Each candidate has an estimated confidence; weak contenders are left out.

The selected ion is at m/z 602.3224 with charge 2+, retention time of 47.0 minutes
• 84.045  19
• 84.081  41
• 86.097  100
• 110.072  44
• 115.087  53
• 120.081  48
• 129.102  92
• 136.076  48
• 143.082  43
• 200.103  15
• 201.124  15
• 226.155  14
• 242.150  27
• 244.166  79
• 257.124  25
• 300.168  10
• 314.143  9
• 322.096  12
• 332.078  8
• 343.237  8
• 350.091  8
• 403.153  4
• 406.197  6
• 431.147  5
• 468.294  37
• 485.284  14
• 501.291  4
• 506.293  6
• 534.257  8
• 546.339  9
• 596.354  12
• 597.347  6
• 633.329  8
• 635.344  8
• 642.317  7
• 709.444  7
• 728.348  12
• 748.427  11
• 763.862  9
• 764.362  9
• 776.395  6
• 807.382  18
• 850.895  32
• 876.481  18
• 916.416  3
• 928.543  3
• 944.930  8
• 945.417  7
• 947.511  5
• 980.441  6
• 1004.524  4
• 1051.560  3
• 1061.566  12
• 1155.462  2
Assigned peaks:
244.166,y2 +PK
343.237,y3 +V
506.293,y4 +Y
635.344,y5 +E
748.427,y6 +L
876.481,y8 +GA
947.511,y9 +A
1004.524,y10 +G
1061.566,y11 +G
143.082,b2 +AA
200.103,b3 +G
257.124,b4 +G
129.102,y1-H2O
226.155,y2-H2O
115.087,a2
242.150,internal GAL
406.197,internal LEY
84.045,imm. E-H2O
84.081,imm. K-NH3
86.097,imm. L/I
136.076,imm. Y
ID: AAGGAGALEYVPK (0.99)
Modifications: none | Molecular formula: C54H86N14O17 | Precursor mass error: +0.6 ppm | Cleavages seen: 9 of 12 | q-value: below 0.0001 | Observed mass: 1202.630 Da | Order not fixed by the main ion series: G6-A7, P12-K13

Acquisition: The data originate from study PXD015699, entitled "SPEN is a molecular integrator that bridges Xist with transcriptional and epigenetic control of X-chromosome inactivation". Source organism: Mus musculus. Sample details: material: nuclear extract; extract: GFP-trap immunoprecipitate. The peptides result from digestion with trypsin. The spectra come from Q Exactive HF-X, and fragmentation was by HCD.